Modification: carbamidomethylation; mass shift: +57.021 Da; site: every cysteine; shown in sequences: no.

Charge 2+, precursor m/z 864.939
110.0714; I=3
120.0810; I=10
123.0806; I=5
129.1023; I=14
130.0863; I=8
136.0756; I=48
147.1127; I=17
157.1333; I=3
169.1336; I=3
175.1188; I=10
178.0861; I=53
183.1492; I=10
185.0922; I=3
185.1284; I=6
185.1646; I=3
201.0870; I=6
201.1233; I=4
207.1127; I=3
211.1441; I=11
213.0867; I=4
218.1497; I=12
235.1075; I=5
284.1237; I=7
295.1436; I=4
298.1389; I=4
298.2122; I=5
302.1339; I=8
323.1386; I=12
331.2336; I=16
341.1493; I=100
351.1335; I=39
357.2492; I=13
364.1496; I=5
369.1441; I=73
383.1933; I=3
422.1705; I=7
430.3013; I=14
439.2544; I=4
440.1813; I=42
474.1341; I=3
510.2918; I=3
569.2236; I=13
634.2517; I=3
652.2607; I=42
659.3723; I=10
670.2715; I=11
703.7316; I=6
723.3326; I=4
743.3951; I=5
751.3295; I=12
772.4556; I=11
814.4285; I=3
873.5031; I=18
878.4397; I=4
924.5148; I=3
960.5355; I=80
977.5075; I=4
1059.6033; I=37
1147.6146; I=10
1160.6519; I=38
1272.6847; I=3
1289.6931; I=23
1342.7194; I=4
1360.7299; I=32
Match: (ac)-YYAETVSTLNDVLAK [0.85]
Modifications: acetylation on the N-terminus | Share of listed intensity explained: 84% | Backbone bonds with an ion: 12 of 14 | Stretches of unproven order: Y1-Y2, N10-D11
Peak labels: 147.1127 (y1), 218.1497 (y2), 331.2336 (y3), 430.3013 (y4), 659.3723 (y6), 772.4556 (y7), 873.5031 (y8), 960.5355 (y9), 1059.6033 (y10), 1160.6519 (y11), 1289.6931 (y12), 1360.7299 (y13), 369.1441 (b2), 440.1813 (b3), 569.2236 (b4), 670.2715 (b5), 129.1023 (y1-H2O), 130.0863 (y1-NH3), 201.1233 (y2-NH3), 1342.7194 (y13-H2O), 351.1335 (b2-H2O), 422.1705 (b3-H2O), 652.2607 (b5-H2O), 751.3295 (b6-H2O), 178.0861 (a1), 341.1493 (a2), 157.1333 (int(LA-CO)), 185.1284 (int(LA)), 201.0870 (int(AE)), 207.1127 (int(YA-CO)), 235.1075 (int(YA)), 284.1237 (int(AET-H2O)), 302.1339 (int(AET)), 364.1496 (int(YAE)), 136.0756 (Y immonium)

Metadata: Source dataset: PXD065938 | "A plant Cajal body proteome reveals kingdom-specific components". Biological source: Nicotiana benthamiana. Sample conditions: material: leaf; extract: streptavidin-enriched biotinylated proteins; treatment: biotin labelling; method: Q Exactive HF, top7; pooled peak list. The protease used was trypsin. Fragments with a clear isotope pattern were recalculated as singly charged ions.